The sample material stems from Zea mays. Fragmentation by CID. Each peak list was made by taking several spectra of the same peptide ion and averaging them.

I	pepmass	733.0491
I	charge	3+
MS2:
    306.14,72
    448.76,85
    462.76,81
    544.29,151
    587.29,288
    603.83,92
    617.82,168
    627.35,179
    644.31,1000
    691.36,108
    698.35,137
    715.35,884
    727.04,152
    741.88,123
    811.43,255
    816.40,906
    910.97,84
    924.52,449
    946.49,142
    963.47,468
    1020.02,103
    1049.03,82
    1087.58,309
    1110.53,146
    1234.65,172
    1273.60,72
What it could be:
  TGFAAIHLIYFFTAGPDEVK (99%)
Calculated monoisotopic mass: 2196.1255 Da; Explained intensity: 93%; Bonds covered: 12 of 19
Peaks accounted for: b3 (306.14), b9^2 (462.76), b10^2 (544.29), y5 (587.29), b11^2 (617.82), y6 (644.31), b12^2 (691.36), b7 (698.35), y7 (715.35), p-H2O^3 (727.04), b13^2 (741.88), b8 (811.43), y8 (816.40), y16^2 (910.97), b9 (924.52), y17^2 (946.49), y9 (963.47), y18^2 (1020.02), b10 (1087.58), y10 (1110.53), b11 (1234.65), y11 (1273.60)